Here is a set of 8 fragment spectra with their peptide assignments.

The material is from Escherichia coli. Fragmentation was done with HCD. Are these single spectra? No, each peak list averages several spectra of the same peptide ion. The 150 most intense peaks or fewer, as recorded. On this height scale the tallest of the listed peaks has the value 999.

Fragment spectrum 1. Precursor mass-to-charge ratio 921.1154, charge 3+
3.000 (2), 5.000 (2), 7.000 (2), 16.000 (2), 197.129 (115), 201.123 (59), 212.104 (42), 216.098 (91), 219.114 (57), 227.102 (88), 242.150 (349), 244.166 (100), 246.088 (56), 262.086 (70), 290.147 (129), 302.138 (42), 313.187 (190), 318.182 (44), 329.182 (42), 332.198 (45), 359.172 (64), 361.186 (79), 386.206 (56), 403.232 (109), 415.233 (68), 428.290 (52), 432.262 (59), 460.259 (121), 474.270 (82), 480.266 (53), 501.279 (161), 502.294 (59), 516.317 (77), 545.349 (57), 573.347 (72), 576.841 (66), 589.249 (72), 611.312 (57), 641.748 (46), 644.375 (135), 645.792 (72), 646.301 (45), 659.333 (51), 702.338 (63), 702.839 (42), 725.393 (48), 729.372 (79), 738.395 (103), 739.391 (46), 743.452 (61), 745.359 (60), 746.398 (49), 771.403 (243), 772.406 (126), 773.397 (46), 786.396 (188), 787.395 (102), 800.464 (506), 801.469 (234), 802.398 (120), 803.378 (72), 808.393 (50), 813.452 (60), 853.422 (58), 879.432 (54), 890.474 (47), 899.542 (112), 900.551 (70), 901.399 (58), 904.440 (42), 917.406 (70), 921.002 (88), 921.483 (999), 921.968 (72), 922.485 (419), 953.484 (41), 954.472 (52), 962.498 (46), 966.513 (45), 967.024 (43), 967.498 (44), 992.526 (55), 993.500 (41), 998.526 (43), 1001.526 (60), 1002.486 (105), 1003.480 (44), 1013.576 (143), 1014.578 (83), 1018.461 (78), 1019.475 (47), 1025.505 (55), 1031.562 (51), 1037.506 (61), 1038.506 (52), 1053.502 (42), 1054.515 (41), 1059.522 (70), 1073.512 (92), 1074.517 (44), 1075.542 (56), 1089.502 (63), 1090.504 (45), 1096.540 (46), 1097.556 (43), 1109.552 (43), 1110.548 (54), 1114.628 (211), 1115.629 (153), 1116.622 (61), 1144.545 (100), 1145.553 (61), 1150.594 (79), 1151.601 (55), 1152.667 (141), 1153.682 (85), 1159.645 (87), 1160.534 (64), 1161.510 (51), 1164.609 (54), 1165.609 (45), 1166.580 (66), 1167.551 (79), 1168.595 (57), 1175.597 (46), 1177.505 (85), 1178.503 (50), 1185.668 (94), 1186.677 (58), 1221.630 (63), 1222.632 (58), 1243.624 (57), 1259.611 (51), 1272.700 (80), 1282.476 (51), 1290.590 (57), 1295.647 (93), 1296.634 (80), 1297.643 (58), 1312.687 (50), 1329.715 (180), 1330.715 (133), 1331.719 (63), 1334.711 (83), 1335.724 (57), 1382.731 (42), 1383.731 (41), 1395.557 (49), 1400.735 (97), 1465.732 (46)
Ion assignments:
- 246.09: b2
- 359.17: b3
- 501.28: y4
- 659.33: b7
- 729.37: y6
- 786.40: y7
- 787.40: y7 isotope
- 1002.49: y9
- 1003.48: y9 isotope
- 1073.51: y10
- 1074.52: y10 isotope
- 1144.55: y11
- 1145.55: y11 isotope
- 1177.51: b12
- 1178.50: b12 isotope
- 1243.62: y12
- 1290.59: b13
Proposed peptide: NMITGAAQMDG(ox)AILV(ox)VAATDGPMPQTR (probable)
Formula: C114H193N33O40S3; Explained intensity: 11%; Backbone bonds with an ion: 12 of 26; Residues the ladder does not order: N1-M2, T4-A7, Q8-A12, L14-V15, T19-D20, P22-M23, P24-R27

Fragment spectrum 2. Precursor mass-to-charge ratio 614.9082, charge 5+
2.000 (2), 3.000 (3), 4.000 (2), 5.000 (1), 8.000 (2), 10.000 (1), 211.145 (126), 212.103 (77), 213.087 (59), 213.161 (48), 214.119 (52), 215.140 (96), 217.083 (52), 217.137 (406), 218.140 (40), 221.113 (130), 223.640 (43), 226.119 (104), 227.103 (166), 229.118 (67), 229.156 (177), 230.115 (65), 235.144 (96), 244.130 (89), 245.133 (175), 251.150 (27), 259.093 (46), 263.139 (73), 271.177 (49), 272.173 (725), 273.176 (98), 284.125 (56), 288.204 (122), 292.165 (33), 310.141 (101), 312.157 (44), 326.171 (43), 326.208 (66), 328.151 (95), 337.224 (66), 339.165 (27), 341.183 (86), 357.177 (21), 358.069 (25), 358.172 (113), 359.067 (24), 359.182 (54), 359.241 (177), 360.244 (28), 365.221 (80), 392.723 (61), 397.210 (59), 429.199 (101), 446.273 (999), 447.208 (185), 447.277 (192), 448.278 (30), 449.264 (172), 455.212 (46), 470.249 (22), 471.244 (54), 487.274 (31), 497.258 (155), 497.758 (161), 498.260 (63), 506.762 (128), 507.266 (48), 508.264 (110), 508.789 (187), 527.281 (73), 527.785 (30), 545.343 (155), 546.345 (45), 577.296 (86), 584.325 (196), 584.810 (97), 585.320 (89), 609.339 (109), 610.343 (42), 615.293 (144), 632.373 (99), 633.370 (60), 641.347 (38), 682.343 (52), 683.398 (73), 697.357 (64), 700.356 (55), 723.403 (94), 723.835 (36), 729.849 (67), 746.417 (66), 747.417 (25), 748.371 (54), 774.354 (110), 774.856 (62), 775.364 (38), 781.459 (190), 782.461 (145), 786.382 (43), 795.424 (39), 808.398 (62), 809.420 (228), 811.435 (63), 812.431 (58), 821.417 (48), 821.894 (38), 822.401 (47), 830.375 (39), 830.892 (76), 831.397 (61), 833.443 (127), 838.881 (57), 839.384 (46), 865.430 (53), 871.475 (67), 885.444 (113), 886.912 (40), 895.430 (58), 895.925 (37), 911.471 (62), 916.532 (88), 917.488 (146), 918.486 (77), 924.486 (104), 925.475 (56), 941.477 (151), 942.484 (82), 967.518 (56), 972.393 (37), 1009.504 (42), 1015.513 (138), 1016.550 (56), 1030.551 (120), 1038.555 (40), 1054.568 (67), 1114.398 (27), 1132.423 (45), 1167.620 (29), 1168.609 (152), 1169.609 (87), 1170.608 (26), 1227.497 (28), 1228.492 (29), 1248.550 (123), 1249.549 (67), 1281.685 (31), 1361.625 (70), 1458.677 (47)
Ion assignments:
- 217.14: a2
- 218.14: a2 isotope
- 223.64: y4++
- 226.12: int(GSV-H2O)
- 244.13: int(GSV)
- 245.13: b2
- 271.18: y2-NH3
- 288.20: y2
- 326.17: int(PVE)
- 339.17: int(ELN-H2O)
- 357.18: int(ELN)
- 359.18: b3
- 359.24: y3
- 360.24: y3 isotope
- 446.27: y4
- 447.28: y4 isotope
- 448.28: y4 2nd isotope
- 455.21: int(PVEE)
- 470.25: b4-NH3
- 471.24: b8++
- 487.27: b4
- 545.34: y5
- 546.35: y5 isotope
- 584.33: b5
- 584.81: b10++
- 585.32: b10++ isotope
- 632.37: y6
- 633.37: y6 isotope
- 641.35: b11++
- 682.34: int(PVEELN)
- 683.40: b6
- 746.42: y8
- 747.42: y8 isotope
- 830.38: y14-NH3++
- 838.88: y14++
- 839.38: y14++ isotope
- 886.91: y15-NH3++
- 895.43: y15++
- 895.93: y15++ isotope
- 917.49: y10
- 918.49: y10 isotope
- 941.48: b8
- 942.48: b8 isotope
- 1054.57: b9
- 1167.62: y12
- 1168.61: b10
- 1169.61: b10 isotope
- 1170.61: b10 2nd isotope
- 1281.69: b11
Proposed peptide: MLNKPVEELNIITC(gsh)HLGNGGSVSAIR (secure)
Formula: C128H216N38O43S3; Explained intensity: 37%; Backbone bonds with an ion: 18 of 25; Organism: Escherichia coli; Residues the ladder does not order: M1-L2, T13-C14, H15-L16, G17-N18, I25-R26

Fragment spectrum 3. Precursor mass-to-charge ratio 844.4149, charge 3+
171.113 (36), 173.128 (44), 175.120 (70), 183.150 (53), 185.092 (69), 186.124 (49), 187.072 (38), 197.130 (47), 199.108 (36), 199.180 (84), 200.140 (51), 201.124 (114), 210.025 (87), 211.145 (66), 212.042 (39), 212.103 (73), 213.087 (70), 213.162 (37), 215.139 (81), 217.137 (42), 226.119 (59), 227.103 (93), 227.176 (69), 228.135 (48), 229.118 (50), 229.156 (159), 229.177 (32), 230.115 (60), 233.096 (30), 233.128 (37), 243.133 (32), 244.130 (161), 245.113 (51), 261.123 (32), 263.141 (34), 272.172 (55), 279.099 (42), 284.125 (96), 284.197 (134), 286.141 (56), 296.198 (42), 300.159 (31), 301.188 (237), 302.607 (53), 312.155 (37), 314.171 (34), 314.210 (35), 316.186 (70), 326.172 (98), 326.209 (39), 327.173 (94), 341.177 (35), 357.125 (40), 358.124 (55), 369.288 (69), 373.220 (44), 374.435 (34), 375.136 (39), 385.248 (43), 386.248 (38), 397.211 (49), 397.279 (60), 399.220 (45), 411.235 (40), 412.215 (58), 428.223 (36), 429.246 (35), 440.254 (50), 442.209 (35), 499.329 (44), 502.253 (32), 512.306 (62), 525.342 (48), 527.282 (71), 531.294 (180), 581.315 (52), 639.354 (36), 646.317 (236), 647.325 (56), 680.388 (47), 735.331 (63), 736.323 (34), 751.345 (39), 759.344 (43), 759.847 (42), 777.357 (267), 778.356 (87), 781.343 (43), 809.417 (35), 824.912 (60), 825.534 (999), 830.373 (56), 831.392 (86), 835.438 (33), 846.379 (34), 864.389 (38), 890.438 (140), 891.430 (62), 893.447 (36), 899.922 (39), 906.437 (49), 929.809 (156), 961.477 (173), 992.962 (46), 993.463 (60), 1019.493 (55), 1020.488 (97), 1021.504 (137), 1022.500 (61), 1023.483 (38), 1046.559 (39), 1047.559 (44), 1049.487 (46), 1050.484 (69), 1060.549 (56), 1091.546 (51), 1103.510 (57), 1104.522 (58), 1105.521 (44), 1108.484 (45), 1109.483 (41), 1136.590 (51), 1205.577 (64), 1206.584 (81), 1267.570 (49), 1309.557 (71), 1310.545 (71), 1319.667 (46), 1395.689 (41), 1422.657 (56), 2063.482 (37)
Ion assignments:
- 175.12: y1
- 272.17: y2
- 373.22: y3
- 531.29: y5
- 646.32: y6
- 647.33: y6 isotope
- 759.34: y7-H2O
- 777.36: y7
- 778.36: y7 isotope
- 890.44: y8
- 891.43: y8 isotope
- 961.48: y9
- 1060.55: y10
Proposed peptide: (bio)-IIGIDLGTTNSC(cam)VAIMDGTTPR (probable)
Formula: C106H179N29O36S3; Explained intensity: 16%; Backbone bonds with an ion: 9 of 21; Organism: Escherichia coli; Residues the ladder does not order: I1-C12, G18-T19

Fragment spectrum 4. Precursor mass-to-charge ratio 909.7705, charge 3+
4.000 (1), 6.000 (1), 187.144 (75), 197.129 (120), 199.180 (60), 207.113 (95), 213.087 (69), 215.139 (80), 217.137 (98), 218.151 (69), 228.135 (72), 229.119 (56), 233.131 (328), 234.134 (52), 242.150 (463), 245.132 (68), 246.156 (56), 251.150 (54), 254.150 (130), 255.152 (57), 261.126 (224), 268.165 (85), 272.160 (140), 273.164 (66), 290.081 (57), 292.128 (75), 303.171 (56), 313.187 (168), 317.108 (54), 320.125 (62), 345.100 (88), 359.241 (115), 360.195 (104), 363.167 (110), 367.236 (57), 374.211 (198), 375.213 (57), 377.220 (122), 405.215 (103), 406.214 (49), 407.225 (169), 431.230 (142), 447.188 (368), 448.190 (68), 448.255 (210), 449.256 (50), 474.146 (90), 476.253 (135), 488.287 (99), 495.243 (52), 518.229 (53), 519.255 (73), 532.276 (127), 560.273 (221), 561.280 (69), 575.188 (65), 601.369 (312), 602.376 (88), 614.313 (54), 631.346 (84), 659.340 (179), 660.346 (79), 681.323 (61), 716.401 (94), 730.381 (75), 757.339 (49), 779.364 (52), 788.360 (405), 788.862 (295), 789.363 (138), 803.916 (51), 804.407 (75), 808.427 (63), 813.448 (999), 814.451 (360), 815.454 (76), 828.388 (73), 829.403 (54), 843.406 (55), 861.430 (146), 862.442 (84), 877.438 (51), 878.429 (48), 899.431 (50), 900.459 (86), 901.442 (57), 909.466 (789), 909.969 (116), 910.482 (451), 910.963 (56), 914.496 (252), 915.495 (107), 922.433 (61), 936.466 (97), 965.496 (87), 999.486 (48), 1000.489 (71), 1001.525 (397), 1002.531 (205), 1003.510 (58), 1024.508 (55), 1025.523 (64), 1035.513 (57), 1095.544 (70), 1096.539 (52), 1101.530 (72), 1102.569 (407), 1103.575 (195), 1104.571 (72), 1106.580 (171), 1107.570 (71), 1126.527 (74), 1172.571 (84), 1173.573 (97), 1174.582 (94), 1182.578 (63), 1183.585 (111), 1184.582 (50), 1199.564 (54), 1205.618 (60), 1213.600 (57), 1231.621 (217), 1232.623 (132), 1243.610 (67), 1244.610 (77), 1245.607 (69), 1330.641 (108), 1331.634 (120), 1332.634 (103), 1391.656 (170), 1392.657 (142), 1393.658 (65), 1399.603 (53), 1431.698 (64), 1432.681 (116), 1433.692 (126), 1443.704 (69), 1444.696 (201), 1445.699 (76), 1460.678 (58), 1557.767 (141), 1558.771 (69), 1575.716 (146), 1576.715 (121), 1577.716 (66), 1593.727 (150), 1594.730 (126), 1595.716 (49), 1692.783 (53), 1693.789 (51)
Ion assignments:
- 242.15: b3
- 246.16: y2
- 359.24: y3
- 377.22: a4
- 405.22: b4
- 406.21: b4 isotope
- 407.23: y7++
- 447.19: int(PYAD)
- 448.19: int(PYAD) isotope
- 448.26: a5
- 449.26: a5 isotope
- 476.25: b5
- 488.29: y4
- 560.27: int(PYADL)
- 561.28: int(PYADL) isotope
- 601.37: y5
- 602.38: y5 isotope
- 716.40: y6
- 813.45: y7
- 814.45: y7 isotope
- 815.45: y7 2nd isotope
- 829.40: y21+++
- 914.50: y8
- 915.50: y8 isotope
- 922.43: b9
- 1001.53: y9
- 1002.53: y9 isotope
- 1035.51: b10
- 1102.57: y10
- 1103.58: y10 isotope
- 1104.57: y10 2nd isotope
- 1126.53: y19++
- 1213.60: y11-H2O
- 1231.62: y11
- 1232.62: y11 isotope
- 1243.61: y21++
- 1391.66: y12
- 1392.66: y12 isotope
- 1393.66: y12 2nd isotope
- 1692.78: y14
- 1693.79: y14 isotope
Proposed peptide: GLAYAPYADLV(ox)WC(cam)ETSTPDLELAR (secure)
Formula: C122H183N29O40S; Explained intensity: 39%; Backbone bonds with an ion: 16 of 23; Organism: Escherichia coli; Residues the ladder does not order: G1-A3, P6-D9, V11-W12, A23-R24

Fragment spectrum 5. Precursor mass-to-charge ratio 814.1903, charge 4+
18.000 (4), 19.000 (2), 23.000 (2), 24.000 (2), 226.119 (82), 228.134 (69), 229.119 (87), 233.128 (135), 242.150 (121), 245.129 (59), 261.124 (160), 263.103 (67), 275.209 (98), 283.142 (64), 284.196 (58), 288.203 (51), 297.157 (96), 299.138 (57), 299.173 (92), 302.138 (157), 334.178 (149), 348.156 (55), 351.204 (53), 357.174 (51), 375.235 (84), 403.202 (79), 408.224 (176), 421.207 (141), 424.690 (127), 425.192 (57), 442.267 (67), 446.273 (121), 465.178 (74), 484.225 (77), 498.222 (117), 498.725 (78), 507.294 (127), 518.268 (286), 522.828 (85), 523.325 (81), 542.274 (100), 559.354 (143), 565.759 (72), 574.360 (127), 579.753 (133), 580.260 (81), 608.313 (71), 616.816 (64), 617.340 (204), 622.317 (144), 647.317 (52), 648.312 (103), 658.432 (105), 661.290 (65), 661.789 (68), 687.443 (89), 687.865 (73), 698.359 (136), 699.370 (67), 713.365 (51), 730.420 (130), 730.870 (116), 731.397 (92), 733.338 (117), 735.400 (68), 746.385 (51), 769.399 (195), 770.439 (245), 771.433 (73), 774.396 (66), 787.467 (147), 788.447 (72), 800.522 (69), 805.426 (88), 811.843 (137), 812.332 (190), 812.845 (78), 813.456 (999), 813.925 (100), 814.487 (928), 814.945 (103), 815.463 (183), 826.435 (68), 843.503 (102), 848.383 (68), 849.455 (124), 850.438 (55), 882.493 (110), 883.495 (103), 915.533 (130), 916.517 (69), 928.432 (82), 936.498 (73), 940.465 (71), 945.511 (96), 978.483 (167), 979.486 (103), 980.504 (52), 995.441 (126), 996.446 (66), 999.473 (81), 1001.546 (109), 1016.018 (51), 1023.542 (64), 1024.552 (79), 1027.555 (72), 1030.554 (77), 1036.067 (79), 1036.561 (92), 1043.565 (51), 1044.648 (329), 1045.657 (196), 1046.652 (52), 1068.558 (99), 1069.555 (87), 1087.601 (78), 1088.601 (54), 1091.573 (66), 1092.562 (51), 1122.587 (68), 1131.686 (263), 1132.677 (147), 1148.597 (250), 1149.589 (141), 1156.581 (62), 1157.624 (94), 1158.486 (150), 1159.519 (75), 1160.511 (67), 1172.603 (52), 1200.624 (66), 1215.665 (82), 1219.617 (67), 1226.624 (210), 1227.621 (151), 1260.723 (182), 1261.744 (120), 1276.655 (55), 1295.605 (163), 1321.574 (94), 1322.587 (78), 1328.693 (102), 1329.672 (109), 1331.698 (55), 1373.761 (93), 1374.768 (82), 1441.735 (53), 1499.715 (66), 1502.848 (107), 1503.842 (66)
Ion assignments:
- 275.21: y2
- 334.18: b3
- 403.20: b4-H2O
- 421.21: b4
- 518.27: b5
- 522.83: y9++
- 523.33: y9++ isotope
- 574.36: y5
- 687.44: y6
- 800.52: y7
- 1044.65: y9
- 1045.66: y9 isotope
- 1046.65: y9 2nd isotope
- 1131.69: y10
- 1132.68: y10 isotope
- 1260.72: y11
- 1261.74: y11 isotope
- 1276.66: b11-H2O
- 1331.70: b24-H2O++
- 1502.85: y13
- 1503.84: y13 isotope
Proposed peptide: GYLSPYFI(me)NKPETGAVELESPFILLADKK (probable)
Formula: C154H237N33O44; Explained intensity: 17%; Backbone bonds with an ion: 11 of 28; Organism: Escherichia coli; Residues the ladder does not order: G1-L3, Y6-V16, E17-L18, P21-F22, L25-D27

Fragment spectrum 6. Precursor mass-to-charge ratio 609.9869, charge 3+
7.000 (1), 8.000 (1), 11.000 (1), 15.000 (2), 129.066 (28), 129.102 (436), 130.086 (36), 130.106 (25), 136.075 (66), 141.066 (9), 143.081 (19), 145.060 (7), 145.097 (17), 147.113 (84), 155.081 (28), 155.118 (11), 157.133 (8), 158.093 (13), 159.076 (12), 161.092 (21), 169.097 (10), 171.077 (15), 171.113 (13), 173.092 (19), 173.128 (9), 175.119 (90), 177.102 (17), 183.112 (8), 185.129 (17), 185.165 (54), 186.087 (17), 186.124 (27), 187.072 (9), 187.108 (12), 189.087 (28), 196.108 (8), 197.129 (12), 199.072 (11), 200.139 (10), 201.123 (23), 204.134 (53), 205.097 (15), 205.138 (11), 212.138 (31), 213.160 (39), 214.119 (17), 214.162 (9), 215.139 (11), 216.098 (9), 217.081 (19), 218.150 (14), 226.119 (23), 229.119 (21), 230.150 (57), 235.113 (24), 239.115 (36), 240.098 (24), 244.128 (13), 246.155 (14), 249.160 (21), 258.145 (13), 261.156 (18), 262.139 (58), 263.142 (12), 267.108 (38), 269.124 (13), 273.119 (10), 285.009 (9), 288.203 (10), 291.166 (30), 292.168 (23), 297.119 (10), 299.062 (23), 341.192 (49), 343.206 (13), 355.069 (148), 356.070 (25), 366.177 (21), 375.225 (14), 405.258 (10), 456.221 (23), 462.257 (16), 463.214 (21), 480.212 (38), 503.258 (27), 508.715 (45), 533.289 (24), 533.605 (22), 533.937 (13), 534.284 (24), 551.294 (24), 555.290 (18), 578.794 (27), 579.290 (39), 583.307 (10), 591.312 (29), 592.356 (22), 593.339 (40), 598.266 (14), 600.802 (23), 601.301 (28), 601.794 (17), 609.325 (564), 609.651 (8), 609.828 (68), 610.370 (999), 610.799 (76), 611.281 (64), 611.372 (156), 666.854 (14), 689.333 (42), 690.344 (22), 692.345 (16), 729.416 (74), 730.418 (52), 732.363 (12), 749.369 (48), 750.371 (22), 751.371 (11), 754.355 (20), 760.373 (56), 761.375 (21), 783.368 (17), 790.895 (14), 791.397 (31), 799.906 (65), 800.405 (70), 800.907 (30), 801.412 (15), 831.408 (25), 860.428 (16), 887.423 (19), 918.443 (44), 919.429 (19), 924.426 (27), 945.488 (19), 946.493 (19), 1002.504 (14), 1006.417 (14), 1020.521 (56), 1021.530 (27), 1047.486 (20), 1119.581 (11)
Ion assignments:
- 129.10: y1-H2O
- 130.09: y1-NH3
- 130.11: y1-H2O isotope
- 147.11: y1
- 186.12: y2-H2O
- 187.11: y2-NH3
- 204.13: y2
- 205.14: y2 isotope
- 212.14: b2-H2O
- 230.15: b2
- 258.15: int(VGT)
- 341.19: y3
- 366.18: int(PHV(diox))
- 456.22: y4
- 533.61: y15+++
- 533.94: y15+++ isotope
- 551.29: y11-H2O++
- 555.29: y5
- 579.29: int(PHV(diox)NV)
- 692.35: y6
- 749.37: y7
- 750.37: y7 isotope
- 751.37: y7 2nd isotope
- 790.90: y15-H2O++
- 791.40: b7-NH3
- 799.91: y15++
- 800.41: y15++ isotope
- 800.91: y15++ 2nd isotope
- 801.41: y15++ 3rd isotope
- 945.49: y9-H2O
- 946.49: y9-H2O isotope
- 1002.50: y10-H2O
- 1020.52: y10
- 1021.53: y10 isotope
- 1119.58: y11
Proposed peptide: TKPHV(diox)NVGTIGHVDHGK (secure)
Formula: C78H126N26O25; Explained intensity: 26%; Backbone bonds with an ion: 10 of 16; Residues the ladder does not order: T1-K2, P3-N6, G8-I10

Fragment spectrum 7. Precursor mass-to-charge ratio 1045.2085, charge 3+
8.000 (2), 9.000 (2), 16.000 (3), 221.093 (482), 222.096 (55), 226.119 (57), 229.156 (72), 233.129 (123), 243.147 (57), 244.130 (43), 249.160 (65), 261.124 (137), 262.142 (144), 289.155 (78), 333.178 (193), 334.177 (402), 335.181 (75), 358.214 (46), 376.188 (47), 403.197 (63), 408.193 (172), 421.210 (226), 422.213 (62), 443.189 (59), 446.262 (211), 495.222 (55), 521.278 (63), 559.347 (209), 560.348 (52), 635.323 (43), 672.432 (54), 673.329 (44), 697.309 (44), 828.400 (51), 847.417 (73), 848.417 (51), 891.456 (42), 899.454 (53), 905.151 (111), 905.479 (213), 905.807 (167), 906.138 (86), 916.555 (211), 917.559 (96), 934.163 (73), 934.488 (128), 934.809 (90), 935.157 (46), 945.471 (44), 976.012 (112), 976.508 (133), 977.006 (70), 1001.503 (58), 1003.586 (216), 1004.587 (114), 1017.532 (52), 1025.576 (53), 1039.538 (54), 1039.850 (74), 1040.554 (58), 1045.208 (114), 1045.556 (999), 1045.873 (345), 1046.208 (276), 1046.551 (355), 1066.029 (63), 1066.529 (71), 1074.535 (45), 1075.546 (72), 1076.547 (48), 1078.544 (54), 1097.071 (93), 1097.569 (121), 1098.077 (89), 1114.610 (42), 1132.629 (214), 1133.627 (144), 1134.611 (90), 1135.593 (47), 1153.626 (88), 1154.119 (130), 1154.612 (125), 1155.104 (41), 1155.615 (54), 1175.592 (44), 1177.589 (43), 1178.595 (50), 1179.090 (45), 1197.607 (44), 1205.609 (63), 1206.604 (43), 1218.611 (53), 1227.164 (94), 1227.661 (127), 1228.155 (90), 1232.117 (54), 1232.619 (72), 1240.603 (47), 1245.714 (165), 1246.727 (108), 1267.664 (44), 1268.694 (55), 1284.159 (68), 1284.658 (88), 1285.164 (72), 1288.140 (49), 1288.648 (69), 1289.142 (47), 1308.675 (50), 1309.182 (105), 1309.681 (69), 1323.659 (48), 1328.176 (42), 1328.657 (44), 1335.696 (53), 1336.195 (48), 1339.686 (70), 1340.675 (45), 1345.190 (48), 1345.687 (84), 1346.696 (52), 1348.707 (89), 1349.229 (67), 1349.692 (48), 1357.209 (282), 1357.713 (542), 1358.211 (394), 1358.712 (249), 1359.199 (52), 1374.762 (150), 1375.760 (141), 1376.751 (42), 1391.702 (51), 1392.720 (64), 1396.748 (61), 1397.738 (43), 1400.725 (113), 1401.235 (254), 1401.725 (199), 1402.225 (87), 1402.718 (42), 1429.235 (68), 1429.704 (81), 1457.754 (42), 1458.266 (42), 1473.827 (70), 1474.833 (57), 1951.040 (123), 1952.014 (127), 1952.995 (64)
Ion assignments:
- 221.09: b2
- 222.10: b2 isotope
- 233.13: int(PY-CO)
- 243.15: int(NK)
- 244.13: y2-H2O
- 261.12: int(PY)
- 262.14: y2
- 333.18: y3
- 334.18: b3
- 335.18: b3 isotope
- 358.21: int(PFI)
- 403.20: b4-H2O
- 408.19: int(PYF)
- 421.21: b4
- 422.21: b4 isotope
- 446.26: y4
- 495.22: int(SPYF)
- 521.28: int(PYFI)
- 559.35: y5
- 560.35: y5 isotope
- 635.32: int(PYFIN)
- 672.43: y6
- 828.40: b7
- 916.56: y8
- 917.56: y8 isotope
- 934.16: y25+++
- 934.49: y25+++ isotope
- 934.81: y25+++ 2nd isotope
- 935.16: y25+++ 3rd isotope
- 976.01: y18++
- 976.51: y18++ isotope
- 977.01: y18++ 2nd isotope
- 1001.50: b18++
- 1003.59: y9
- 1004.59: y9 isotope
- 1039.54: precursor-NH3+++
- 1045.21: precursor+++
- 1066.03: b19++
- 1066.53: b19++ isotope
- 1097.07: y20++
- 1097.57: y20++ isotope
- 1098.08: y20++ 2nd isotope
- 1114.61: y10-H2O
- 1132.63: y10
- 1133.63: y10 isotope
- 1153.63: y21++
- 1154.12: y21++ isotope
- 1154.61: y21++ 2nd isotope
- 1155.10: y21++ 3rd isotope
- 1227.16: y22++
- 1227.66: y22++ isotope
- 1228.16: y22++ 2nd isotope
- 1245.71: y11
- 1246.73: y11 isotope
- 1288.14: b23++
- 1288.65: b23++ isotope
- 1289.14: b23++ 2nd isotope
- 1308.68: y23++
- 1309.18: y23++ isotope
- 1309.68: y23++ 2nd isotope
- 1335.70: b24-H2O++
- 1336.20: b24-H2O++ isotope
- 1348.71: y24-NH3++
- 1349.23: y24-NH3++ isotope
- 1357.21: y24++
- 1357.71: y12-NH3
- 1358.71: y12-NH3 isotope
- 1374.76: y12
- 1375.76: y12 isotope
- 1376.75: y12 2nd isotope
- 1392.72: b25-NH3++
- 1400.73: y25++
- 1401.24: b25++
- 1401.73: b25++ isotope
- 1402.23: b25++ 2nd isotope
- 1402.72: b25++ 3rd isotope
- 1473.83: y13
- 1474.83: y13 isotope
- 1951.04: y18
- 1952.01: y18 isotope
- 1953.00: y18 2nd isotope
Proposed peptide: GYLSPYFINKPETGAVELESPFILLADK plus a sodium ion in place of a proton (+21.982 Da), site not determined (secure)
Organism: Escherichia coli

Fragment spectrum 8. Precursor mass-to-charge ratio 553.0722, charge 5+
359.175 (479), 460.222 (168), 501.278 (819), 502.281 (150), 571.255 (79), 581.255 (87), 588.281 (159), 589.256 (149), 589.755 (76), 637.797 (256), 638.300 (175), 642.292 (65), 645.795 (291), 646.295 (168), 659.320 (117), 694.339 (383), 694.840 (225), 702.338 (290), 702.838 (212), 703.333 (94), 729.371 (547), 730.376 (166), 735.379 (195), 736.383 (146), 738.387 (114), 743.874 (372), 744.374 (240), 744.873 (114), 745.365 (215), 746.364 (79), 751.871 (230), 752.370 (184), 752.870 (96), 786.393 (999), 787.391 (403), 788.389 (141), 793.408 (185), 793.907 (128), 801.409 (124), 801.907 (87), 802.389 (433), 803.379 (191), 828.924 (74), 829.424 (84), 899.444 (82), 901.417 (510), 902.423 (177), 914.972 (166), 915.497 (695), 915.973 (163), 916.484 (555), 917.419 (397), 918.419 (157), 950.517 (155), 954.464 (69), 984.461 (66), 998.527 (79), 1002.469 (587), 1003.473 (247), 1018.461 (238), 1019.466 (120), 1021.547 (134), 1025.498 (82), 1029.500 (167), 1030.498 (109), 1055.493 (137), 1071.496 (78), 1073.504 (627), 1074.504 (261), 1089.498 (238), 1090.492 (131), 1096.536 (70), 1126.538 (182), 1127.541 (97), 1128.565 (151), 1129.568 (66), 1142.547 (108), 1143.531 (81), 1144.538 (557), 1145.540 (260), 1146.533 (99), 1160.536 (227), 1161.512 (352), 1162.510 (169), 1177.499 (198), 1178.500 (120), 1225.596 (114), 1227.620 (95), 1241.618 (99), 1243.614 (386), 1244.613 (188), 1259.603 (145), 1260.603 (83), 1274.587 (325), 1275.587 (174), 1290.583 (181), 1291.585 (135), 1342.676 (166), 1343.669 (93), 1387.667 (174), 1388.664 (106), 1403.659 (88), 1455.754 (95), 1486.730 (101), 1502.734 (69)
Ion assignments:
- 359.18: b3
- 460.22: b4
- 501.28: y4
- 502.28: y4 isotope
- 571.26: b6-NH3
- 588.28: b6
- 642.29: b7-NH3
- 659.32: b7
- 738.39: y7-CH4SO
- 745.37: y6
- 746.36: y6 isotope
- 802.39: y7
- 803.38: y7 isotope
- 917.42: y8
- 918.42: y8 isotope
- 954.46: y9-CH4SO
- 1018.46: y9
- 1019.47: y9 isotope
- 1025.50: y10-CH4SO
- 1071.50: y10-H2O
- 1089.50: y10
- 1090.49: y10 isotope
- 1096.54: y11-CH4SO
- 1160.54: y11
- 1177.50: b12
- 1178.50: b12 isotope
- 1259.60: y12
- 1260.60: y12 isotope
- 1290.58: b13
- 1291.59: b13 isotope
- 1403.66: b14
- 1502.73: b15
Proposed peptide: NMITGAAQM(ox)DGAILVVAATDGPM(ox)PQTR (probable)
Formula: C114H193N33O40S3; Explained intensity: 27%; Backbone bonds with an ion: 15 of 26; Residues the ladder does not order: N1-I3, G5-A6, Q8-A12, P22-M23, P24-R27